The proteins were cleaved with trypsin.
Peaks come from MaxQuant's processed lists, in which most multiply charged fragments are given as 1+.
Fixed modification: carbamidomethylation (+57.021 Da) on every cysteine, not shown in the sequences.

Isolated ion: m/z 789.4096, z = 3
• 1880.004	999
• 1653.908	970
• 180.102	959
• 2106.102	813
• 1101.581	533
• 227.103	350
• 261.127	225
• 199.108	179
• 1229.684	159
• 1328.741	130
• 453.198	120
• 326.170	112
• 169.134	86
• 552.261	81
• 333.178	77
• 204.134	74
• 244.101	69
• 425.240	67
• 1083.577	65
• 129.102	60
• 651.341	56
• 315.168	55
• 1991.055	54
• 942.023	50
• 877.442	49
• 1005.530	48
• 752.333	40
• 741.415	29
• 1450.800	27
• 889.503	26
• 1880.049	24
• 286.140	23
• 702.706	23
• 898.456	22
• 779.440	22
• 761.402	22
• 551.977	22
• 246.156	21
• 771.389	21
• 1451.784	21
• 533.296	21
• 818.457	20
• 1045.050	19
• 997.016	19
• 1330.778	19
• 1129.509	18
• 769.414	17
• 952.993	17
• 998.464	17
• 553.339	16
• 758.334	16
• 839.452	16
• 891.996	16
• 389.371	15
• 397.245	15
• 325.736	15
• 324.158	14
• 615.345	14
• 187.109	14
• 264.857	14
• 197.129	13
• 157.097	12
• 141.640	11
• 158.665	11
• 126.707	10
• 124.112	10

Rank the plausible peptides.
LM[Oxidation]PEPEPEVVKPDKVESIEGK [99%]

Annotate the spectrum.
| m/z | ion |
|---|---|
| 129.102 | y1-H2O |
| 187.109 | y2-NH3 |
| 197.129 | b2-CH4SO |
| 199.108 | int(PE-CO) |
| 204.134 | y2 |
| 227.103 | int(PE) |
| 261.127 | b2 |
| 315.168 | y3-H2O |
| 324.158 | int(PEP) |
| 326.170 | int(PEV) |
| 333.178 | y3 |
| 425.240 | int(PEVV) |
| 453.198 | int(PEPE) |
| 533.296 | y5 |
| 553.339 | int(PEVVK) |
| 615.345 | y11 2+ |
| 651.341 | int(PEPEVV) |
| 702.706 | y19 3+ |
| 761.402 | y7 |
| 818.457 | y15-H2O 2+ |
| 889.503 | y8 |
| 1045.050 | y19-NH3 2+ |
| 1083.577 | y10-H2O |
| 1101.581 | y10 |
| 1229.684 | y11 |
| 1328.741 | y12 |
| 1653.908 | y15 |
| 1880.004 | y17 |
| 1991.055 | y18-H2O |
| 2106.102 | y19 |